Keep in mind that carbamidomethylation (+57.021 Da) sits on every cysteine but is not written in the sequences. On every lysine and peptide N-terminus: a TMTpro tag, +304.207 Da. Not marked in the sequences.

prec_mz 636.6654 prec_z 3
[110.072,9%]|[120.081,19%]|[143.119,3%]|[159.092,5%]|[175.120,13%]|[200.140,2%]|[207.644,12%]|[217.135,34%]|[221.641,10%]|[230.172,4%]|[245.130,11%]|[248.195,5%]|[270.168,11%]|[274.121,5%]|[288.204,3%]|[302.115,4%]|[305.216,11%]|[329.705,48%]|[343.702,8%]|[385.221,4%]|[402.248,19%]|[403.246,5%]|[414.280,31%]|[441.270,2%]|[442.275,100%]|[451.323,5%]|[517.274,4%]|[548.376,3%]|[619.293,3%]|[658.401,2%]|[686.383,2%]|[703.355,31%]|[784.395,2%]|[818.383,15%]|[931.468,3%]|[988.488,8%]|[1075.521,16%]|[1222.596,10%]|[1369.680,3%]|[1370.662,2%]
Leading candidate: HPFFSGIDWDNIR
Assignment confidence: 0.99
Molecular formula: C83[13C]7H127N21[15N]2O23 | Theoretical neutral mass: 1906.9651 Da | Error: +4.9 ppm | Source protein: Serine/threonine-protein kinase MRCK alpha (Cdc42bpa, Q3UU96) | Position in protein: 340-352 | Residues whose order the peaks leave open: none
Peak assignments: b_1 = 442.275, internal PF-CO = 217.135, a_1 = 414.280, y_5 = 703.355, imm(F) = 120.081, y_3 = 402.248, y_9 = 1075.521, y_6 = 818.383, y_1 = 175.120, internal PF = 245.130, b_2++ = 270.168, intact tag = 305.216, b_1++ = 221.641, y_10 = 1222.596, imm(H) = 110.072, b_3++ = 343.702, y_8 = 988.488, imm(W) = 159.092, internal DW-CO = 274.121, y_4 = 517.274, internal DW = 302.115, y_3-NH3 = 385.221, y_2 = 288.204, y_7 = 931.468, a_3 = 658.401

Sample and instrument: This one is from Mus musculus. The sample: material: medial prefrontal cortex. Protease used: trypsin. Acquired on Orbitrap Fusion Lumos.